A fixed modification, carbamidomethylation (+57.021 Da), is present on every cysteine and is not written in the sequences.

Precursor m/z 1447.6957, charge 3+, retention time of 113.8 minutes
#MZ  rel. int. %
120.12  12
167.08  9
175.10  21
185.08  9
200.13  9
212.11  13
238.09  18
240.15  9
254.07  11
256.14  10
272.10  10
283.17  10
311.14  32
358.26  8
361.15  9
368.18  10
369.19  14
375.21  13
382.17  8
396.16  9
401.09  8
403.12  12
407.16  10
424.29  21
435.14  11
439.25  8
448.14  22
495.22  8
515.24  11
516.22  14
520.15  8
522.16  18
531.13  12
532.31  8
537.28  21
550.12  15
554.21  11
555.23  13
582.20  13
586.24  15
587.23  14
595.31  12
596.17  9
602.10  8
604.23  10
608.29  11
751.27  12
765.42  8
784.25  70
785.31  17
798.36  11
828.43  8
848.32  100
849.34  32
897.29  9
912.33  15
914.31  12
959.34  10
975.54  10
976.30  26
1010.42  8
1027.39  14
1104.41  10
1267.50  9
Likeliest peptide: QASVFAPNVLILDQNMTPSAFFPSSYFTYQQPGVM(ox)SADR, high, 90%
Mods: oxidation on M35; Molecular formula: C196H290N48O60S2; Calculated mass: 4340.0558 Da; Share of listed intensity explained: 46%; Bond coverage: 14 of 38
Interpreted peaks: {"imm(F)": 120.12, "y1+": 175.10, "b2+": 200.13, "y2-H2O+": 272.10, "a4+": 358.26, "y3+": 361.15, "b4-H2O+": 368.18, "b4-NH3+": 369.19, "y4+": 448.14, "b5-H2O+": 515.24, "b5-NH3+": 516.22, "b6-H2O+": 586.24, "y5+": 595.31, "b6+": 604.23, "y7+": 751.27, "b8-NH3+": 798.36, "y8+": 848.32, "y8+ isotope": 849.34, "b9-NH3+": 897.29, "b9+": 914.31, "y9-NH3+": 959.34, "y17++": 975.54, "y9+": 976.30, "b10-NH3+": 1010.42, "b10+": 1027.39, "y10+": 1104.41, "y11+": 1267.50}

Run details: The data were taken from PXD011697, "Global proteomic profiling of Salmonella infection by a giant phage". Species of origin: Salmonella phage SPN3US. Sample details: material: cells; medium: M9CA medium with glucose. Proteins were subjected to digestion with trypsin. Note that the instrument was Orbitrap Fusion Lumos. The fragment scans are low resolution (about ±0.5 m/z).